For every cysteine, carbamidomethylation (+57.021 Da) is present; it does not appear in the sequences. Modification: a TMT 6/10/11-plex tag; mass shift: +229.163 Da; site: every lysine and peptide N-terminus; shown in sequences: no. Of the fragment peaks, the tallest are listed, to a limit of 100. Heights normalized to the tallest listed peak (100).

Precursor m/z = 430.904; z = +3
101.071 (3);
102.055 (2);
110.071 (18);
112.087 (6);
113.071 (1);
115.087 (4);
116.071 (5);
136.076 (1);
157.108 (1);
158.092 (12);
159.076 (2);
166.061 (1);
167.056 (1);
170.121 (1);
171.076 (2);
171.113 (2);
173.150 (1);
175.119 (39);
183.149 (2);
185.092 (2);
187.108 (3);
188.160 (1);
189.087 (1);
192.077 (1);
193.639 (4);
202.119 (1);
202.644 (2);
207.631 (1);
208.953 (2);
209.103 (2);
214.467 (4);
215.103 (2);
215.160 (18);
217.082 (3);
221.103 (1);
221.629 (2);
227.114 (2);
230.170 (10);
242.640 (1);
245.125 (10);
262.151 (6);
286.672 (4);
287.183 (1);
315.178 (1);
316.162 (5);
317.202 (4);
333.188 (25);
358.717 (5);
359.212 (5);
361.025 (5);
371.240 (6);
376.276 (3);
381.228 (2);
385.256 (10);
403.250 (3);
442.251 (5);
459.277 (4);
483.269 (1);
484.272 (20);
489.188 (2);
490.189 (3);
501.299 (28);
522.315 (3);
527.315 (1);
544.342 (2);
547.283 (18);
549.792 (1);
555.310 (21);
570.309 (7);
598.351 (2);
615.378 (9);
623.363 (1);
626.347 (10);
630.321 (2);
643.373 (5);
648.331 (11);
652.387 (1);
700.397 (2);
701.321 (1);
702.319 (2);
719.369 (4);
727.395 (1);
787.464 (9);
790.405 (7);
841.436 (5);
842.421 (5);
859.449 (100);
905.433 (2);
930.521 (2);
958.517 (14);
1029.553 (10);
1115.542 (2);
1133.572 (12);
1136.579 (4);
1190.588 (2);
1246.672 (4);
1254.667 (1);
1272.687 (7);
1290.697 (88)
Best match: RDAATDVASR (99%)
Formula: C49[13C]4H92N17[15N]O19
Theoretical neutral mass: 1289.6891 Da
Backbone bonds with an ion: 9 of 9
Measured neutral mass: 1289.690 Da
Order not fixed by the main ion series: none
What each peak is: 175.119 (y1) | 262.151 (y2) | 333.188 (y3) | 547.283 (y5) | 648.331 (y6) | 719.369 (y7) | 790.405 (y8) | 905.433 (y9) | 193.639 (b1++) | 501.299 (b2) | 286.672 (b3++) | 643.373 (b4) | 859.449 (b6) | 958.517 (b7) | 1029.553 (b8) | 157.108 (y1-H2O) | 158.092 (y1-NH3) | 245.125 (y2-NH3) | 315.178 (y3-H2O) | 316.162 (y3-NH3) | 630.321 (y6-H2O) | 484.272 (b2-NH3) | 242.640 (b2-NH3++) | 555.310 (b3-NH3) | 626.347 (b4-NH3) | 727.395 (b5-NH3) | 841.436 (b6-H2O) | 842.421 (b6-NH3) | 549.792 (b9-H2O++) | 544.342 (a3) | 615.378 (a4) | 930.521 (a7) | 1290.697 (precursor) | 159.076 (int AS) | 171.113 (int VA) | 187.108 (int DV-CO) | 189.087 (int TD-CO) | 215.103 (int DV) | 217.082 (int TD) | 112.087 (R-NH3 immonium) | 230.170 (intact tag)

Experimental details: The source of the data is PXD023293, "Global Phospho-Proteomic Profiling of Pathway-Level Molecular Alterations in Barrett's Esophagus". The analysed material came from Homo sapiens. Sample conditions: material: esophageal biopsy; multiplexed: Barrett's esophagus, paired adjacent normal and non-Barrett's control biopsies. The digestion used trypsin. Note that the instrument was Q Exactive HF-X. Charge deconvolution was applied to those fragments whose charge was readable.